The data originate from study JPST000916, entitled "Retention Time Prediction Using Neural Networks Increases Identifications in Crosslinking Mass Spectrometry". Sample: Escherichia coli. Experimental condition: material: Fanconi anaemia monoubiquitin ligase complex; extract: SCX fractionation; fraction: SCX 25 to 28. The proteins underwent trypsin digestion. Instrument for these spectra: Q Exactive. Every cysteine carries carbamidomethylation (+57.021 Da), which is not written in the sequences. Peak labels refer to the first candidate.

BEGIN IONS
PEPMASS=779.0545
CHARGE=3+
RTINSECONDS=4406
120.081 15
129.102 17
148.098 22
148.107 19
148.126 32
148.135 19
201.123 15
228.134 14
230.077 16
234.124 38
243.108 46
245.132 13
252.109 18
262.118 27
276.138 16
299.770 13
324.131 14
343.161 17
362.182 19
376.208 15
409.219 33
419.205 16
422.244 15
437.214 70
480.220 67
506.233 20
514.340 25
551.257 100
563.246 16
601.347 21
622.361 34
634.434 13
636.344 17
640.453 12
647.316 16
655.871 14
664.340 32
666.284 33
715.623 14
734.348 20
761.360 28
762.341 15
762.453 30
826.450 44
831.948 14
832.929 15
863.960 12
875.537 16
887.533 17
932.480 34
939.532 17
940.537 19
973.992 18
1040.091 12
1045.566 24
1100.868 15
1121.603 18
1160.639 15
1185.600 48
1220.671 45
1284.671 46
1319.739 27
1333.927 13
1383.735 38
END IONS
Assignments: [(120.081, "imm F"), (129.102, "y1-H2O"), (243.108, "b3"), (343.161, "int(DNL)"), (376.208, "y6-H2O²⁺"), (422.244, "y3"), (622.361, "y5"), (762.453, "y7-CH4SO"), (826.450, "y7"), (875.537, "y8-CH4SO"), (939.532, "y8"), (940.537, "y8 iso1"), (1121.603, "y10-CH4SO"), (1185.600, "y10"), (1220.671, "y11-CH4SO"), (1284.671, "y11"), (1319.739, "y12-CH4SO"), (1383.735, "y12")]
Sequence: GANFGYDNLVVDMLGFSIM[Oxidation]KK (0.90)
Mods: oxidation on M19
Elemental formula: C105H163N25O31S2
Theoretical neutral mass: 2334.1388 Da
Precursor mass error: +1.2 ppm
Intensity explained: 32%
Bonds covered: 8 of 20
Species: Escherichia coli
Residues whose order the peaks leave open: G1-N3, F4-L9, D12-M13, G15-F16, S17-I18, M19-K21